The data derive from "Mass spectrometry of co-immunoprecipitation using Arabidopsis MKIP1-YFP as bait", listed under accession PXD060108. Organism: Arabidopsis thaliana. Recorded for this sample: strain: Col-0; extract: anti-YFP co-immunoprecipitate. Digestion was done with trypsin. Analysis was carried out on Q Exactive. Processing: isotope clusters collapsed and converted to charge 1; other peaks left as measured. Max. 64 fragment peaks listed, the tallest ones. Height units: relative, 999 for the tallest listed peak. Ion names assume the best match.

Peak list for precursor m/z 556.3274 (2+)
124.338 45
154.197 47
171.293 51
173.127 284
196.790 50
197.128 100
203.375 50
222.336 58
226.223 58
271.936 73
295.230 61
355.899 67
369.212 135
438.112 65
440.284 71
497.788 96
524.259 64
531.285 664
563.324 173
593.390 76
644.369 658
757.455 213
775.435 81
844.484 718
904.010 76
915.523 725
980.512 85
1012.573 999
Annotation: y5 531.285 | y6 644.369 | y7 757.455 | y8 844.484 | y9 915.523 | y10 1012.573 | b2 197.128 | y10-18^2 497.788 | internal PASL 369.212
Best candidate: VPASLIGDALR 99%
Modifications: none; Elemental formula: C49H86N14O15; Intensity explained: 74%; Bond coverage: 6 of 10; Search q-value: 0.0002; Measured neutral mass: 1110.640 Da